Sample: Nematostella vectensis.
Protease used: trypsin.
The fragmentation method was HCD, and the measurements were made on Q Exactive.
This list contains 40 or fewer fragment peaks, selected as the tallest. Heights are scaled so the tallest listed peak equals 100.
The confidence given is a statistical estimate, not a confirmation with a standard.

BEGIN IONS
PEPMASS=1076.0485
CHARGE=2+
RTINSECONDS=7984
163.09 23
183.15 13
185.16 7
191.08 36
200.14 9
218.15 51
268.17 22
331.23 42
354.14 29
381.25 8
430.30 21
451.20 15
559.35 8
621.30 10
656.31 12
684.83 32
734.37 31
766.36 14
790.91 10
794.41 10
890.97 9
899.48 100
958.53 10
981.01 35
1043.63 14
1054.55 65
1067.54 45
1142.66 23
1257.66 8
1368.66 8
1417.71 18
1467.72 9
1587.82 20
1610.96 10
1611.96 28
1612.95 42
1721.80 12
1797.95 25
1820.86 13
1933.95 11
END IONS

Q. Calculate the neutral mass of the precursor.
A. 2150.082 Da [(m/z − 1.00728) × 2].

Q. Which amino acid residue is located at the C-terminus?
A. Lysine, written K.

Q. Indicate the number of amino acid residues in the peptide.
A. It has 18 residues.

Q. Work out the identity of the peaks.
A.
  218.15 y2 +AK
  331.23 y3 +L
  430.30 y4 +V
  559.35 y5 +E
  958.53 y8 +RNE
  1417.71 y12
  1587.82 y14 +GL
  794.41 y14^2+
  1797.95 y16 +PL
  899.48 y16^2+
  981.01 y17^2+ +Y
  191.08 b1 +(carb)-F
  354.14 b2 +Y
  451.20 b3 +P
  621.30 b5 +LG
  1721.80 b14
  1820.86 b15 +V
  1933.95 b16 +L
  200.14 y2-H2O
  890.97 y16-NH3^2+
  163.09 a1
  1067.54 precursor-NH3^2+
  268.17 int(PLG)
  381.25 int(PLGL)
  656.31 int(PLGLC(cam)D)

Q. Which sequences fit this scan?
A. (carb)-FYPLGLC(cam)DAIRNEEVLAK (high, 90%)

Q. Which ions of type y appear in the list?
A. y2, y3, y4, y5, y8, y12, y14, y16 and y17.

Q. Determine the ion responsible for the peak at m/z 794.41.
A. Ion: y14^2+. m/z: 794.41. Corresponds to the last 14 residues (GLCDAIRNEEVLAK), charge 2+.